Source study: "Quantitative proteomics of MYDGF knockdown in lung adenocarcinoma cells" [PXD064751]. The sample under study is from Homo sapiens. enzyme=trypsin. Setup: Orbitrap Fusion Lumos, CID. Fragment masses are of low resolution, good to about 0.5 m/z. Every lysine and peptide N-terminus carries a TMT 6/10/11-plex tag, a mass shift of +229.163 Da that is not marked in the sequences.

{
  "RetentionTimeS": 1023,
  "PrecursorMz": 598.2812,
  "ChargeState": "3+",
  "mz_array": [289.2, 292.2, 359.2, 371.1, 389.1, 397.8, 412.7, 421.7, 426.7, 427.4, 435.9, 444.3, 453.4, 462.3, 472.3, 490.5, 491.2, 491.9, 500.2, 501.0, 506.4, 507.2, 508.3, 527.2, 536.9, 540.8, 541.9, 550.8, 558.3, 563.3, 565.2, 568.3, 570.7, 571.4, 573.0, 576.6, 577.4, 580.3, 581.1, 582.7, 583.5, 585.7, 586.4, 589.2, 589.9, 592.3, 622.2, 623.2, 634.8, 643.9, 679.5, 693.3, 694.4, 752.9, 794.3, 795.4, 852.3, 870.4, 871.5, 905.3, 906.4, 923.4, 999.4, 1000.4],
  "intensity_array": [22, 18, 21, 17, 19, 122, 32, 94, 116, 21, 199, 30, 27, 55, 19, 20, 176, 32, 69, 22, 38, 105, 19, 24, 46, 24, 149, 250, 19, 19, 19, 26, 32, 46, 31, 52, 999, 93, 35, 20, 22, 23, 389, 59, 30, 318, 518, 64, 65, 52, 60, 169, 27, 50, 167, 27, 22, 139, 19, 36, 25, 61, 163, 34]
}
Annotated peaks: {"289.2": "y2+ +NR", "507.2": "y4+ +AM[Oxidation]", "622.2": "y5+ +D", "693.3": "y6+ +A", "794.3": "y7+ +T", "397.8": "y7++", "923.4": "y8+ +E", "462.3": "y8++", "359.2": "b1+ +E", "472.3": "b2+ +L", "870.4": "b6+", "435.9": "b6++", "999.4": "b7+ +E", "500.2": "b7++", "550.8": "b8++ +T", "586.4": "b9++ +A", "752.9": "b12++ +DAM[Oxidation]", "905.3": "y8-H2O+", "491.2": "b7-H2O++", "541.9": "b8-H2O++", "577.4": "b9-H2O++", "444.3": "a2+", "592.3": "parent-H2O+++", "508.3": "y4+ iso1", "623.2": "y5+ iso1", "694.4": "y6+ iso1", "795.4": "y7+ iso1", "871.5": "b6+ iso1", "906.4": "y8-H2O+ iso1", "1000.4": "b7+ iso1"}
Ranking: {"ELE[Dehydrated]DATETADAM[Oxidation]NR": "65%", "ELED[Dehydrated]ATETADAM[Oxidation]NR": "10%", "ELEDAT[Dehydrated]ETADAM[Oxidation]NR": "10%"}
Localization is not certain.
Protein match: Myosin-9 (MYH9, P35579)
Organism: Homo sapiens
Neutral mass: 1791.822 Da